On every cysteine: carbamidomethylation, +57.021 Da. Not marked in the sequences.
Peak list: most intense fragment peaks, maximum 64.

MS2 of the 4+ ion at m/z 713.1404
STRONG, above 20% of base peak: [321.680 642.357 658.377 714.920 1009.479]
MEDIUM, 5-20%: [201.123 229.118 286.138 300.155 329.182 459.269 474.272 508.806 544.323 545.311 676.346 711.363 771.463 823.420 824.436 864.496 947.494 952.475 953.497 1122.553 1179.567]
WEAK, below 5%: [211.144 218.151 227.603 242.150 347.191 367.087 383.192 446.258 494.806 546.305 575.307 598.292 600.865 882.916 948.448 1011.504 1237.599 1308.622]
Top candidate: TRLPLHQAVALDLLADLGEFTEVEAK
Confidence: 99%
Mass error: -0.3 ppm
Intensity explained: 72%
Cleavages seen: 17 of 25
From protein: SNF2/helicase domain protein (MXAN_5351, Q1D1H2)
Residues: 567-592
Observed mass: 2848.532 Da
Explained peaks: 201.123 is y2-NH3; 211.144 is int LP; 218.151 is y2; 229.118 is int LD; 242.150 is int AVA; 286.138 is int DLG; 300.155 is int ALD; 329.182 is y3-H2O; 347.191 is y3; 446.258 is y4; 459.269 is b8 2+; 508.806 is b9 2+; 544.323 is b10 2+; 575.307 is y5; 600.865 is b11 2+; 658.377 is b12 2+; 676.346 is y6; 711.363 is y13 2+; 714.920 is b13 2+; 771.463 is b14 2+; 823.420 is y7; 864.496 is b16 2+; 952.475 is y8; 1009.479 is y9; 1122.553 is y10; 1237.599 is y11; 1308.622 is y12

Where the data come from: Sample origin: Myxococcus xanthus DK 1622. Sample details: strain: DK1622 derivative. The proteins were cleaved with trypsin. Instrument used: Q Exactive.